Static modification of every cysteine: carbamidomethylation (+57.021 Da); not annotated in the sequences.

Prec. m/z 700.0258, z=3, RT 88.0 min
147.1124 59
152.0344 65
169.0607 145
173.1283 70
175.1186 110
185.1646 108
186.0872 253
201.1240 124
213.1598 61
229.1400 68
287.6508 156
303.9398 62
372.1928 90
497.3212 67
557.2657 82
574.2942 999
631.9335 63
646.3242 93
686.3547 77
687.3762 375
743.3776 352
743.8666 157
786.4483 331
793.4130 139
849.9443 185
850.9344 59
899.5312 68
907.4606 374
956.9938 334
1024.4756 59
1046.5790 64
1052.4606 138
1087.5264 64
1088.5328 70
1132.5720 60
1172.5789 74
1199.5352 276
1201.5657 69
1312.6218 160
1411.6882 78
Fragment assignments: 175.1186 (y1); 574.2942 (y5); 287.6508 (y5++); 687.3762 (y6); 786.4483 (y7); 899.5312 (y8); 743.8666 (y13++); 793.4130 (y14++); 849.9443 (y15++); 907.4606 (y16++); 956.9938 (y17++); 186.0872 (b2); 1052.4606 (b10); 1199.5352 (b11); 1312.6218 (b12); 1411.6882 (b13); 557.2657 (y5-NH3); 169.0607 (b2-NH3); 1024.4756 (a10); 185.1646 (LV-CO internal); 213.1598 (LV internal)
Matches:
1. GQVDLVDTMAFLVIPNSTR + a sodium ion in place of a proton (+21.982 Da) (site open) 0.90
Taxon: Mus musculus
Observed mass: 2097.056 Da

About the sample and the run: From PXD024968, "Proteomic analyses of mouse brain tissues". Species: Mus musculus. The proteins had been digested by trypsin. Tandem mass spectra were obtained on Q Exactive HF by means of HCD fragmentation.